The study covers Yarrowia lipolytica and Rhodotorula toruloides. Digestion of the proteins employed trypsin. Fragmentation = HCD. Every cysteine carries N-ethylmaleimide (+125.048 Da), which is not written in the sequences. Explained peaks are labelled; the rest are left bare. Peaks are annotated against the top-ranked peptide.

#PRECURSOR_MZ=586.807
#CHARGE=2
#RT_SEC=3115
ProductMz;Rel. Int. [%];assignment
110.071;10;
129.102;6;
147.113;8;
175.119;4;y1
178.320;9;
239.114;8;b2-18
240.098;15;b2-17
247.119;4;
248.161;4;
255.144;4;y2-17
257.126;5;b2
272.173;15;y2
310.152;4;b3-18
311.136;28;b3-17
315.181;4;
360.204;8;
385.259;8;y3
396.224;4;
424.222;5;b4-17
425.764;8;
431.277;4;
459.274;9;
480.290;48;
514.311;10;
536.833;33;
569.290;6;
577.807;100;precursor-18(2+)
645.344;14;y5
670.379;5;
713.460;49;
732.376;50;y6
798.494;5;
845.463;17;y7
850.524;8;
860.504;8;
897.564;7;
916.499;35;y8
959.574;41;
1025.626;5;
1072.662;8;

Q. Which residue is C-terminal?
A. Arginine, written R.

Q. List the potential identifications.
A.
* QQALSMEIPR (high, 99%)

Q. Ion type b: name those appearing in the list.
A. b2.

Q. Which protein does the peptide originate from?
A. RHTO0S11e01882g1_1 (RHTO0S_11e01882g, A0A061BCG9, Rhodotorula toruloides), residues 1036 to 1045; number of other genes with the same peptide: 1.

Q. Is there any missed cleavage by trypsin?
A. No missed cleavages.

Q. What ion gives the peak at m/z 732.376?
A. The ion observed at m/z 732.376 is y6. It represents the last 6 residues (SMEIPR), charge 1+.